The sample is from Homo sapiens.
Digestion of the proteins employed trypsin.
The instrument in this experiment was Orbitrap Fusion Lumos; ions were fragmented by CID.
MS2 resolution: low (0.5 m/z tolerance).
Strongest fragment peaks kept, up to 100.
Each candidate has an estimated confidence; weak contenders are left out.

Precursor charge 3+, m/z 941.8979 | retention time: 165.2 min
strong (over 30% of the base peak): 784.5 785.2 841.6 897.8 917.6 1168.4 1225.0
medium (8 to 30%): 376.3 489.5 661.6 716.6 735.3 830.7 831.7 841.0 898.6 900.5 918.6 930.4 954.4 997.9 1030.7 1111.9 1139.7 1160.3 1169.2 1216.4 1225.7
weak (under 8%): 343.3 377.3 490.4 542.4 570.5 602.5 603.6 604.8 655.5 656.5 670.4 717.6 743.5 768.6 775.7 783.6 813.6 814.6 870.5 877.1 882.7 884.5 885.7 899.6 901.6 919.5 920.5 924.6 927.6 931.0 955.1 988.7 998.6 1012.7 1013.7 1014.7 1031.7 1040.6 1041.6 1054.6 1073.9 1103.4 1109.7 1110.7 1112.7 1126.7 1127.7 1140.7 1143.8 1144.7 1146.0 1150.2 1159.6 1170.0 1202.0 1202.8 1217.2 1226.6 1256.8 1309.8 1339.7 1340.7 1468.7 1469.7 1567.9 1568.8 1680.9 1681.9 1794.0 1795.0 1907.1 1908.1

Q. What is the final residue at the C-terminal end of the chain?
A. Lysine, i.e. K.

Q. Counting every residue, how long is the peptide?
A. Residue count: 22.

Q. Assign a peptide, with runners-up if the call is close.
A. (tmt)-IPEDVSGLVSLEVLILSNNLLK(tmt)
Reliability: 99%
Lower-ranked matches: none

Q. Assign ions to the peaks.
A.
343.3	b1
376.3	y1
377.3	y1 iso1
489.5	y2
490.4	y2 iso1
602.5	y3
603.6	y3 iso1
661.6	b11-H2O^2
716.6	y4
717.6	y4 iso1
735.3	b12^2
783.6	b5
784.5	b13^2
813.6	y5-NH3
814.6	y5-NH3 iso1
830.7	y5
831.7	y5 iso1
841.0	b14^2
870.5	b6
897.8	b15^2
900.5	y6-NH3
901.6	y6-NH3 iso1
917.6	y6
918.6	y6 iso1
927.6	b7
954.4	b16^2
988.7	b17-H2O^2
997.9	b17^2
1013.7	y7-NH3
1014.7	y7-NH3 iso1
1030.7	y7
1031.7	y7 iso1
1040.6	b8
1041.6	b8 iso1
1111.9	b19^2
1126.7	y8-NH3
1127.7	y8-NH3 iso1
1139.7	b9
1140.7	b9 iso1
1143.8	y8
1144.7	y8 iso1
1168.4	b20^2
1225.0	b21^2
1256.8	y9
1339.7	b11
1340.7	b11 iso1
1567.9	b13
1568.8	b13 iso1
1680.9	b14
1681.9	b14 iso1
1794.0	b15
1795.0	b15 iso1

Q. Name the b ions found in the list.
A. b1, b5, b6, b7, b8, b9, b11, b12, b13, b14, b15, b16, b17, b19, b20 and b21.